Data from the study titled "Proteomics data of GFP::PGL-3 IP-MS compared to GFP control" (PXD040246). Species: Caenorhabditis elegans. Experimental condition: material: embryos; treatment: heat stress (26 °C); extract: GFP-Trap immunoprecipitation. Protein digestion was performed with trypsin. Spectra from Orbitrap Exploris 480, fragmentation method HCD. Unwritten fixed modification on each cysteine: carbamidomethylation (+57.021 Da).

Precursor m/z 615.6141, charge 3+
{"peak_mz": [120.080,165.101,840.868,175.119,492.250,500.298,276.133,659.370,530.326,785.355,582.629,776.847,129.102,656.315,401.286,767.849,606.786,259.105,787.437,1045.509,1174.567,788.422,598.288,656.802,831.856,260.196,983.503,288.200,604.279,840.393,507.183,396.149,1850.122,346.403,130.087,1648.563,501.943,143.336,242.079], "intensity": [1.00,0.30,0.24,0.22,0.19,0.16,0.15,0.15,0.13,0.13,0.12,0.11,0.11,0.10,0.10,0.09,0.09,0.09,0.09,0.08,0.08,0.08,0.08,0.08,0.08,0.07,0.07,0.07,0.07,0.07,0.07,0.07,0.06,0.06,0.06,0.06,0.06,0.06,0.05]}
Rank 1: FQEEHEEEQEELLR - firm
Chemical formula: C78H117N21O31
Calculated monoisotopic mass: 1843.8224 Da
Share of listed intensity explained: 58%
Taxon: Caenorhabditis elegans
Measured neutral mass: 1843.820 Da
Order not shown by the fragments: F1-Q2
Labelled peaks:
120.080 → imm. F
175.119 → y(1)
259.105 → b(2)-NH3
276.133 → b(2)
288.200 → y(2)
396.149 → EEH internal
401.286 → y(3)
530.326 → y(4)
656.315 → y(10) 2+
659.370 → y(5)
776.847 → y(12)-NH3 2+
785.355 → y(12) 2+
787.437 → y(6)
840.393 → y(13)-H2O 2+
840.868 → y(13)-NH3 2+
1045.509 → y(8)
1174.567 → y(9)